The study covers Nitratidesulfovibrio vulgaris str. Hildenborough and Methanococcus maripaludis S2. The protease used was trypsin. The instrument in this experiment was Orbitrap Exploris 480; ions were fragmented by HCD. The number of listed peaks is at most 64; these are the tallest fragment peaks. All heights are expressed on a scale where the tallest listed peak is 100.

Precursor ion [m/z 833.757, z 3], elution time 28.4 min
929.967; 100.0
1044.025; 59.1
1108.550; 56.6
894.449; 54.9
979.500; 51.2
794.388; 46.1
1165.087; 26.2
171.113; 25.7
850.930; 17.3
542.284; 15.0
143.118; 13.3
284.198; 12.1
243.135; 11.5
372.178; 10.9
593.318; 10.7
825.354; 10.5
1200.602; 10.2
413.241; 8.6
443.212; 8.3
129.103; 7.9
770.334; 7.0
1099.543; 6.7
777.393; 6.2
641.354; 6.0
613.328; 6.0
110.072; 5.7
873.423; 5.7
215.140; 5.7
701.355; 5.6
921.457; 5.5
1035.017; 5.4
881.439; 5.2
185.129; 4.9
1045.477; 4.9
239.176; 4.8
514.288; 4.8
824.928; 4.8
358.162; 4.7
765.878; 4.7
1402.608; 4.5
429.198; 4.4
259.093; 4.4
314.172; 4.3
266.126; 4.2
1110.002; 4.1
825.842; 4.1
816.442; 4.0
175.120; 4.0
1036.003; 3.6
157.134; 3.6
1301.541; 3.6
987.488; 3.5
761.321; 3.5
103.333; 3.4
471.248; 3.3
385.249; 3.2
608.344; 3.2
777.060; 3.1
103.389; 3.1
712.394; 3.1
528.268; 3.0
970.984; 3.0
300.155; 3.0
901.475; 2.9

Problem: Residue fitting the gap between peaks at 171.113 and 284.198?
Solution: They sit 113.085 apart, and that matches leucine or isoleucine (L/I) (residue mass 113.084).

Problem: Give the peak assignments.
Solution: 901.475 = y9; 593.318 = y12^2+; 701.355 = y14^2+; 765.878 = y15^2+; 794.388 = y16^2+; 850.930 = y17^2+; 894.449 = y18^2+; 929.967 = y19^2+; 979.500 = y20^2+; 1044.025 = y21^2+; 1108.550 = y22^2+; 1165.087 = y23^2+; 777.060 = y23^3+; 1200.602 = y24^2+; 171.113 = b2; 284.198 = b3; 413.241 = b4; 542.284 = b5; 641.354 = b6; 712.394 = b7; 970.984 = y20-17^2+; 1035.017 = y21-18^2+; 1099.543 = y22-18^2+; 921.457 = b19-18^2+; 143.118 = a2; 385.249 = a4; 514.288 = a5; 157.134 = internal AL-28; 185.129 = internal AL; 215.140 = internal LE-28; 243.135 = internal LE; 259.093 = internal EE; 300.155 = internal EVA; 314.172 = internal ALE; 358.162 = internal EEV; 372.178 = internal LEE; 429.198 = internal EEVA; 443.212 = internal ALEE; 471.248 = internal LEEV; 110.072 = imm H; 777.393 = y23^3+ isotope

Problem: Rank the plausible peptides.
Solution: VALEEVASLGETDRGAGGFGHTGRI, probability 0.90